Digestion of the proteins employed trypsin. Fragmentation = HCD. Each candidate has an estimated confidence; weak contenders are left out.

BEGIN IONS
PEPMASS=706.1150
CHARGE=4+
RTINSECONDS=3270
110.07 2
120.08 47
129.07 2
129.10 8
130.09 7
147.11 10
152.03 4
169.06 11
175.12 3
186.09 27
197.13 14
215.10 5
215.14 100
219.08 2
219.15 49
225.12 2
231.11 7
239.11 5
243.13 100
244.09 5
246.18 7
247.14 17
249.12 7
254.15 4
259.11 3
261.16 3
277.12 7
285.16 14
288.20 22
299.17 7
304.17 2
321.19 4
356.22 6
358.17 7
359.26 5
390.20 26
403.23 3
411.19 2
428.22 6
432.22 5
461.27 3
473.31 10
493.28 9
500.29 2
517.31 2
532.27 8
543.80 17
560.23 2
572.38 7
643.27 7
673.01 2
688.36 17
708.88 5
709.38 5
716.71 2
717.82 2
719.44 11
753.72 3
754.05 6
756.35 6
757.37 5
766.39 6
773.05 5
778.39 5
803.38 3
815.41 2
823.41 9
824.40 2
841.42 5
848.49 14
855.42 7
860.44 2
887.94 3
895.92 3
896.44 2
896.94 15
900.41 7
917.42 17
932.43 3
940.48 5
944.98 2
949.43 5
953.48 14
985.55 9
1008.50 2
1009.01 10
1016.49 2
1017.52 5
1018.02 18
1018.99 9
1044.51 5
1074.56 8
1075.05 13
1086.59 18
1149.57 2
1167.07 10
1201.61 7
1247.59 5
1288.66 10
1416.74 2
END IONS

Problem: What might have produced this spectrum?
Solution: IEFVGQIELFNDKSN(deam)THEFVNLVK, probability 0.99

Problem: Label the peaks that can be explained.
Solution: 147.11: y1+, 246.18: y2+, 359.26: y3+, 473.31: y4+, 572.38: y5+, 719.44: y6+, 848.49: y7+, 985.55: y8+, 493.28: y8++, 1086.59: y9+, 543.80: y9++, 1201.61: y10+, 1288.66: y11+, 1416.74: y12+, 708.88: y12++, 766.39: y13++, 823.41: y14++, 896.94: y15++, 953.48: y16++, 1018.02: y17++, 1074.56: y18++, 716.71: y18+++, 1167.07: y20++, 778.39: y20+++, 860.44: y22+++, 243.13: b2+, 390.20: b3+, 129.10: y1-H2O+, 130.09: y1-NH3+, 887.94: y15-H2O++, 944.98: y16-NH3++, 1009.01: y17-H2O++, 225.12: b2-H2O+, 215.14: a2+, 186.09: int(GQ), 219.15: int(FV-CO), 239.11: int(TH), 247.14: int(FV), 249.12: int(EF-CO), 259.11: int(EF-H2O), 261.16: int(LF), 277.12: int(EF), 285.16: int(VGQ), 299.17: int(GQI), 304.17: int(FVG), 356.22: int(IEL), 358.17: int(NDK), 428.22: int(GQIE), 432.22: int(FVGQ), 110.07: imm(H), 120.08: imm(F), 709.38: y12++ isotope, 1075.05: y18++ isotope

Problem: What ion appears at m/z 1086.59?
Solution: The annotation at m/z 1086.59 is y9+, which stands for the last 9 residues (THEFVNLVK), charge 1+.

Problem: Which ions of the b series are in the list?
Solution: b2 and b3.

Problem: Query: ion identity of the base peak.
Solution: At m/z 215.14: a2+, corresponding to the first 2 residues (IE), charge 1+, minus CO.

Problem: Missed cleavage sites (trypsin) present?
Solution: The peptide has 1, after K13.